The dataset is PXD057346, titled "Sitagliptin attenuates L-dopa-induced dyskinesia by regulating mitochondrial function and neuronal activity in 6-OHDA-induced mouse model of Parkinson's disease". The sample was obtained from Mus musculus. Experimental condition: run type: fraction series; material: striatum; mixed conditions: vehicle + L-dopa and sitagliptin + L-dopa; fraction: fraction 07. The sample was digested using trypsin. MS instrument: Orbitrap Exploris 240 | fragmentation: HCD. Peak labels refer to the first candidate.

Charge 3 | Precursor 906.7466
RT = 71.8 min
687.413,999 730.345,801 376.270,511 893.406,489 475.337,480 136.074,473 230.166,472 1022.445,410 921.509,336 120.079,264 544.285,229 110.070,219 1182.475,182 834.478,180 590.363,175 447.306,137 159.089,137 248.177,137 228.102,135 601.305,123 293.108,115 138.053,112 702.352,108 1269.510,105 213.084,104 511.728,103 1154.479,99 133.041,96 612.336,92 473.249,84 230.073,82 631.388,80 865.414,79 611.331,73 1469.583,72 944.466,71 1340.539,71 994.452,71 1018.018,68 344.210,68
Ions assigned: y1 at 376.270 | y2 at 475.337 | y3 at 590.363 | y4 at 687.413 | y4^2+ at 344.210 | y5 at 834.478 | y6 at 921.509 | b2 at 473.249 | b3 at 544.285 | b4 at 601.305 | b5 at 730.345 | b6 at 893.406 | b7 at 1022.445 | b8 at 1182.475 | b9 at 1269.510 | b10 at 1340.539 | b11 at 1469.583 | a5 at 702.352 | a6 at 865.414 | a7 at 994.452 | a8 at 1154.479 | int(PD) at 213.084 | int(ND) at 230.073 | int(EY) at 293.108 | immonium F at 120.079 | immonium C(cam) at 133.041 | immonium Y at 136.074 | cleaved tag at 230.166
Likeliest peptide: [TMT6plex]-DQAGEYEC[Carbamidomethyl]SAENDVSFPDVK[TMT6plex] (firm)
Molecular formula: C110[13C]8H178N26[15N]2O43S | Calculated monoisotopic mass: 2717.2532 Da | Species: Mus musculus